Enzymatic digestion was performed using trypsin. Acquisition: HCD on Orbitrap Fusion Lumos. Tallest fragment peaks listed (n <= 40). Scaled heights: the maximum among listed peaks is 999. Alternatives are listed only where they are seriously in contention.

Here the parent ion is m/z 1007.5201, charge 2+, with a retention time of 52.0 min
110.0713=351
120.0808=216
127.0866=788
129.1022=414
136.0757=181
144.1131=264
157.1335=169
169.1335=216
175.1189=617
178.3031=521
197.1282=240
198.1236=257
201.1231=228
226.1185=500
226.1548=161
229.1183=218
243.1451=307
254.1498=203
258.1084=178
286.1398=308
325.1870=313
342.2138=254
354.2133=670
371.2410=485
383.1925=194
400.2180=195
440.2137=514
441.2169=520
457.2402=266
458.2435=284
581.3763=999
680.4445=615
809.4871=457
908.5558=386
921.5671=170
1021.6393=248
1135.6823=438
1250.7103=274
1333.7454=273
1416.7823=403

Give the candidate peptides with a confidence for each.
LAEGVM[+15.9949]M[+15.9949]DNLVEVPIPVR [99%]

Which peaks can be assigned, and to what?
157.13: a2
175.12: y1
258.11: int(AEG)
286.14: int(EGV)
354.21: y3-NH3
371.24: y3
581.38: y5
680.44: y6
809.49: y7
908.56: y8
1021.64: y9
1135.68: y10
1250.71: y11
1333.75: y12-CH4SO

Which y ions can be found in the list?
y1, y3, y5, y6, y7, y8, y9, y10 and y11.

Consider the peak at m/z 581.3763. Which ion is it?
At m/z 581.3763 the ion is y5, which denotes the last 5 residues (PIPVR), charge 1+.

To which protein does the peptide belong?
Anion exchange protein (O3P69_008263, A0AAW0T0P0), residues 773 to 790.

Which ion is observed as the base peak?
m/z 581.3763 is due to y5, that is, the last 5 residues (PIPVR), charge 1+.